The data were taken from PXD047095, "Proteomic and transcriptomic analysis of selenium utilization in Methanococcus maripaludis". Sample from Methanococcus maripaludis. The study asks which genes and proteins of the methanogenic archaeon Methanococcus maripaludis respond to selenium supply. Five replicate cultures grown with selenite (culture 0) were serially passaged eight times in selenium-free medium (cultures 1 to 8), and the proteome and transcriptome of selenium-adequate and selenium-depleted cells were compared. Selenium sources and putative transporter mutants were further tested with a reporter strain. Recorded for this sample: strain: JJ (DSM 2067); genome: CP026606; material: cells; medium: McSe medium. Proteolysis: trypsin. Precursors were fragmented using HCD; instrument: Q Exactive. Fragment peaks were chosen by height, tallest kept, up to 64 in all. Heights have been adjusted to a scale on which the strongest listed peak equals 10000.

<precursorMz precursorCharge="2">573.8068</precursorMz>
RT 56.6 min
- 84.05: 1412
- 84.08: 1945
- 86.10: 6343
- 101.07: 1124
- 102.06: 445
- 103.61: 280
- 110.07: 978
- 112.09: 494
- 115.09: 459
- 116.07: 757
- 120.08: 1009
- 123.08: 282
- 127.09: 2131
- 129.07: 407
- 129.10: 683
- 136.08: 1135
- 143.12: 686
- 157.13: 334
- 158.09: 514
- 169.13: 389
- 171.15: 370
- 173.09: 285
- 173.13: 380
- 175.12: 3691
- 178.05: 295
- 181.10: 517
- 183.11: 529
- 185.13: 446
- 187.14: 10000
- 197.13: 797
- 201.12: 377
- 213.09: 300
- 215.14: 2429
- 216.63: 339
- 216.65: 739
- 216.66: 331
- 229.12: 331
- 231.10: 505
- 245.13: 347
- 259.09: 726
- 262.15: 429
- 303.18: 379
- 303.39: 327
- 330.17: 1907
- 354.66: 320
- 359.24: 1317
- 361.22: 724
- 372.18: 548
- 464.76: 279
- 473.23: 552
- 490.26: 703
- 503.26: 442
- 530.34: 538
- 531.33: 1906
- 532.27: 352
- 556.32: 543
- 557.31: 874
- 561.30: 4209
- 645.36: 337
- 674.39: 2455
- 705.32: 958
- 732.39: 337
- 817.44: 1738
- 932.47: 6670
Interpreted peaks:
ion	m/z
y1 +R	175.12
y2 +S	262.15
y3 +V	361.22
y4 +E	490.26
y5 +A	561.30
y6 +I	674.39
y7 +E[+14.0157]	817.44
y8 +D	932.47
b2 +TL	215.14
b3 +D	330.17
b4 +E[+14.0157]	473.23
y1-NH3	158.09
y2-NH3	245.13
b2-H2O	197.13
a2	187.14
internal-IA-CO	157.13
internal-IA	185.13
internal-LD-CO	201.12
internal-LD	229.12
internal-DE[+14.0157]-CO	231.10
internal-DE[+14.0157]	259.09
internal-LDE[+14.0157]	372.18
immonium E-H2O	84.05
immonium L/I	86.10
immonium E	102.06
immonium R-NH3	112.09
Proposed sequence: TLDE[+14.0157]IAEVSR (fairly high)
Modified residues: methylation on E4; Molecular formula: C48H83N13O19; Calculated monoisotopic mass: 1145.5928 Da; Mass error: +5.4 ppm; Intensity explained: 66%; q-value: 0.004; Protein: Transcription initiation factor IIB (tfb, Q6M176); Protein positions: 213-222; Organism: Methanococcus maripaludis; Order not shown by the fragments: T1-L2